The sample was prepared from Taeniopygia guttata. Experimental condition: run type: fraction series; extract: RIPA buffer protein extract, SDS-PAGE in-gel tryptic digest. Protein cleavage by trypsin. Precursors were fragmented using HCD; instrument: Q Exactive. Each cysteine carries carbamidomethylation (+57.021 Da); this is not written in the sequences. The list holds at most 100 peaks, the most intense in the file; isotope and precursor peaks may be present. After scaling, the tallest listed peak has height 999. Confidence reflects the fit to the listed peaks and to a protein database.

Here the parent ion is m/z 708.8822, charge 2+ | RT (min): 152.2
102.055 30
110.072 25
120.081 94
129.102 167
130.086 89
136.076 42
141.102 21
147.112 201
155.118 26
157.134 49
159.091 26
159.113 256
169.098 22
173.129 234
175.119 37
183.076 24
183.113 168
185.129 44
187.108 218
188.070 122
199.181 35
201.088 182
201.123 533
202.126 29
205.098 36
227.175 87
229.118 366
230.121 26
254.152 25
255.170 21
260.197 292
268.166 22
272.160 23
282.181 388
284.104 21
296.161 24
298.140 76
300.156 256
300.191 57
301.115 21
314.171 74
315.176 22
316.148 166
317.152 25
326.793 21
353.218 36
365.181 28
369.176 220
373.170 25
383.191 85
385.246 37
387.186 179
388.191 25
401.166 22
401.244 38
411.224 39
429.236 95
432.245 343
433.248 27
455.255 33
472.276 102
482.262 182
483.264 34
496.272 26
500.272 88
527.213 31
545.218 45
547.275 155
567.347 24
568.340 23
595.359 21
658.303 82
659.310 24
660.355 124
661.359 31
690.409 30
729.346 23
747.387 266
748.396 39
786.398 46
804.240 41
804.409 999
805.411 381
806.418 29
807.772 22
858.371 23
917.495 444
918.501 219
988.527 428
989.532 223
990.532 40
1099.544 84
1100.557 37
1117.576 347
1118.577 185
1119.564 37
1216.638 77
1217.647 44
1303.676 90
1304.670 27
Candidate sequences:
#1 LSVEALGSLDGDLK (0.99)
Mods: none; Precursor mass error: -0.7 ppm; Matched intensity: 84%; Bond coverage: 12 of 13; Precursor neutral mass: 1415.750 Da; Order taken from the database: G11-D12
Identified fragments:
804.409 y8
201.123 b2
917.495 y9
988.527 y10
282.181 b3-H2O
805.411 y8 isotope
229.118 int. VE
1117.576 y11
432.245 y4
260.197 y2
747.387 y7
300.156 int. VEA
159.113 int. SV-CO
173.129 a2
989.532 y10 isotope
918.501 y9 isotope
187.108 int. SV
147.112 y1
1118.577 y11 isotope
482.262 b5-H2O
201.088 int. EA
387.186 int. SVEA
183.113 b2-H2O
129.102 y1-H2O
316.148 int. SVE
547.275 y5
660.355 y6
472.276 a5
429.236 b4
1303.676 y13
130.086 y1-NH3
500.272 b5
1216.638 y12
298.140 int. SVE-H2O
314.171 int. EAL
300.191 b3
157.134 int. AL-CO
786.398 y8-H2O
185.129 int. AL
1217.647 y12 isotope
990.532 y10 2nd isotope
748.396 y7 isotope
411.224 b4-H2O
483.264 b5-H2O isotope
661.359 y6 isotope
102.055 E immonium
806.418 y8 2nd isotope
202.126 b2 isotope
433.248 y4 isotope
1304.670 y13 isotope
230.121 int. VE isotope
388.191 int. SVEA isotope
373.170 int. GSLD
317.152 int. SVE isotope
183.076 int. EA-H2O
296.161 int. EAL-H2O
401.166 int. LDGD
315.176 int. EAL isotope
169.098 int. SV-H2O